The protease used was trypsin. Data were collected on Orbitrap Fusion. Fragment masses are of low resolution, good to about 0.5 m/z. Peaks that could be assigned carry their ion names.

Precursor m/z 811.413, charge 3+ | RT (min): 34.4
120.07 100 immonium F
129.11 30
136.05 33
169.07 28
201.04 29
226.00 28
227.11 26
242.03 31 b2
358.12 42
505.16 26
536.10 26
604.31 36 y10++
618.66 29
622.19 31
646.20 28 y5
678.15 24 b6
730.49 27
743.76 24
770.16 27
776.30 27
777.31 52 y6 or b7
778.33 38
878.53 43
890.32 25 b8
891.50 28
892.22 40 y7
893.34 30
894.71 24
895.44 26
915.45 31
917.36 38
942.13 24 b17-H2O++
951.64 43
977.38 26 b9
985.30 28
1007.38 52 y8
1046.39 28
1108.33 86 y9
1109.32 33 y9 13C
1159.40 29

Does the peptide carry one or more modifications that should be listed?
No reportable modification.

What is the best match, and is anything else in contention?
LQGIEHVLSFTVTDDMNILMR, near certain

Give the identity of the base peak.
m/z 120.07 is labelled immonium F, which refers to the immonium ion of phenylalanine.

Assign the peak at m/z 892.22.
At m/z 892.22: y7, corresponding to the last 7 residues (DMNILMR), charge 1+.